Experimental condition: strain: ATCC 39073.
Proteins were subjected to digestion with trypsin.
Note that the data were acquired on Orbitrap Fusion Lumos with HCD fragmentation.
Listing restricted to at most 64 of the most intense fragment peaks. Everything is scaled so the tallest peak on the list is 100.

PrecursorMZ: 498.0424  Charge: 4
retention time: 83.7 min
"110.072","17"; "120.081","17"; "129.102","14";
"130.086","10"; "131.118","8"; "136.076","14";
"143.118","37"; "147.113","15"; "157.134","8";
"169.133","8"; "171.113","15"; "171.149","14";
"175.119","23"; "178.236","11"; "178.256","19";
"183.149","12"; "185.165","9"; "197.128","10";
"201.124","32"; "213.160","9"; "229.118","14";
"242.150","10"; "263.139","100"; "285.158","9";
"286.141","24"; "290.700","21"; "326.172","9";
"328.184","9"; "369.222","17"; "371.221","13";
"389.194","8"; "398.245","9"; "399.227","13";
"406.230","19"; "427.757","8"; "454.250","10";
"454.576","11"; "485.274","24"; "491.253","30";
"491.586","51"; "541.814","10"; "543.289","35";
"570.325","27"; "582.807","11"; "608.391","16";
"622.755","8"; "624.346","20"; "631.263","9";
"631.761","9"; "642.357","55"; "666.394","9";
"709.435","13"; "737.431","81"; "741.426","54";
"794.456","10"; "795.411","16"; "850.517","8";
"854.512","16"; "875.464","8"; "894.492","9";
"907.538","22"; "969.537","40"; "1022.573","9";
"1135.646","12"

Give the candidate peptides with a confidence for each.
LQRPLELGIDIVVHSATK
Est. probability: 0.99

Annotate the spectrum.
imm(H) = 110.072; y1-H2O = 129.102; y1-NH3 = 130.086; int(LG-CO) = 143.118; y1 = 147.113; int(LG) = 171.113; int(IV-CO) = 185.165; int(ID-CO) = 201.124; int(IV) = 213.160; int(ID) = 229.118; b2 = 242.150; y5-H2O(2+) = 263.139; int(GID) = 286.141; b6(2+) = 369.222; y7(2+) = 371.221; int(LGID) = 399.227; y4 = 406.230; y8(2+) = 427.757; y9(2+) = 485.274; y10(2+) = 541.814; y5 = 543.289; y11(2+) = 570.325; b5 = 608.391; y6-H2O = 624.346; y6 = 642.357; a6 = 709.435; b6 = 737.431; y7 = 741.426; b7 = 850.517; y8 = 854.512; b8 = 907.538; y9 = 969.537; b10 = 1135.646

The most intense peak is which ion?
m/z 263.139, ion y5-H2O(2+), the last 5 residues (HSATK), charge 2+ after loss of water.

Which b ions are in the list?
b2, b5, b6, b7, b8 and b10.